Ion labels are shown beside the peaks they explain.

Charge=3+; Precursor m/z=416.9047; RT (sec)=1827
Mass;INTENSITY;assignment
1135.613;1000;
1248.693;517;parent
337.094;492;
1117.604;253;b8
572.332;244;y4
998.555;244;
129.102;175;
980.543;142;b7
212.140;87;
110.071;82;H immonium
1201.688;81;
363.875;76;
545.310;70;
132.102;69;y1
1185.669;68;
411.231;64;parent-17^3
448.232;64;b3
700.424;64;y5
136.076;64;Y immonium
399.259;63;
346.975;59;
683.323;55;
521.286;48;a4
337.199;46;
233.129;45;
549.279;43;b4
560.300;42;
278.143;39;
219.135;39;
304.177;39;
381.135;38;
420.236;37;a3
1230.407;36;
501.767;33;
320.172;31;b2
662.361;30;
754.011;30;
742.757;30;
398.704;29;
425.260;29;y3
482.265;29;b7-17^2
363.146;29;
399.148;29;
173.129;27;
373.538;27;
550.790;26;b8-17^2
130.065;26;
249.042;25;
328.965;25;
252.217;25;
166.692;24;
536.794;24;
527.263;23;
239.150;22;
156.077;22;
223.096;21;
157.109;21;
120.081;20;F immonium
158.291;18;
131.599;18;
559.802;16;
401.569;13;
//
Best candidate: RYQTKFRHL (99%)
Mods: none; Formula: C57H89N19O13; Theoretical neutral mass: 1247.6887 Da; Error: +2.8 ppm; Cleavages seen: 7 of 8; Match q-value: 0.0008; Source protein: Centrosomal protein of 89 kDa (CEP89, Q96ST8); Position in protein: 331-339; Organism: Homo sapiens

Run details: organism=Homo sapiens. The sample: material: primary tumor tissue (colon); clinical group: mucinous adenocarcinoma; extract: HLA class I peptides (W6/32 immunoprecipitation). The peptides were not produced by a protease digestion step. The peptides were measured on Orbitrap Ascend.